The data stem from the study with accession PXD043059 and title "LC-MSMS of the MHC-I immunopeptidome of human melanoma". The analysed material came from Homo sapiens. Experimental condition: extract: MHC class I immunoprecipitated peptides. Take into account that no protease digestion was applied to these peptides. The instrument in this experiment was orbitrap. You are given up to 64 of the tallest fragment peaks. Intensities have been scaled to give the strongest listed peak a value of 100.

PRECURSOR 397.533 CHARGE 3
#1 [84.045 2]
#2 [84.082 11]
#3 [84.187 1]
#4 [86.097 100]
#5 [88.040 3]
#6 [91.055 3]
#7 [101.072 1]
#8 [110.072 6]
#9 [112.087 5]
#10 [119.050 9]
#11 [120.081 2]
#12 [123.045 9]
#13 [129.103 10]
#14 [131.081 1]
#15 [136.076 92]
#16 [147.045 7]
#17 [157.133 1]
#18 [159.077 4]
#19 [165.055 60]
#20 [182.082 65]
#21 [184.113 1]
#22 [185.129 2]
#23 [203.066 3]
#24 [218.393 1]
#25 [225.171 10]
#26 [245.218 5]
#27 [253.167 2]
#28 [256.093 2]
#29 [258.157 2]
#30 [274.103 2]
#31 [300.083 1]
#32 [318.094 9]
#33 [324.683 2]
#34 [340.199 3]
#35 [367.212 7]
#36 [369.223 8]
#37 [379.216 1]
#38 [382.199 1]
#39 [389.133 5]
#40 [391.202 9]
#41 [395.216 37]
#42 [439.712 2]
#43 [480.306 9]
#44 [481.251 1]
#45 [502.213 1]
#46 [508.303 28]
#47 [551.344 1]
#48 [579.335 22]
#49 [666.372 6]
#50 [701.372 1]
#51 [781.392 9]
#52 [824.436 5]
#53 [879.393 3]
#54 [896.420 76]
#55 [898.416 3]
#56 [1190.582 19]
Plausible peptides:
1) RTHLASDDLY (99%)
Chemical formula: C51H79N15O18 | Monoisotopic mass: 1189.5728 Da | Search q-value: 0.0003 | Source protein: Ribosome production factor 2 homolog (RPF2, Q9H7B2) | Organism: Homo sapiens | Residues whose order the peaks leave open: R1-T2
Fragment annotation: imm L/I 86.097, imm Y 136.076, b8 896.420, y1 182.082, b3 395.216, b4 508.303, b5 579.335, precursor 1190.582, b7++ 391.202, internal SDD 318.094, b7 781.392, a4 480.306, imm H 110.072, b6 666.372, internal ASDD 389.133, imm R-NH3 112.087, internal AS 159.077, internal SD 203.066, imm D 88.040, b8-NH3 879.393, b2 258.157, b6-H2O++ 324.683, internal ASD 274.103, internal LA 185.129, internal ASD-H2O 256.093, b8-H2O++ 439.712, a5 551.344, b7-H2O++ 382.199, internal LA-CO 157.133, internal AS-CO 131.081, internal SDD-H2O 300.083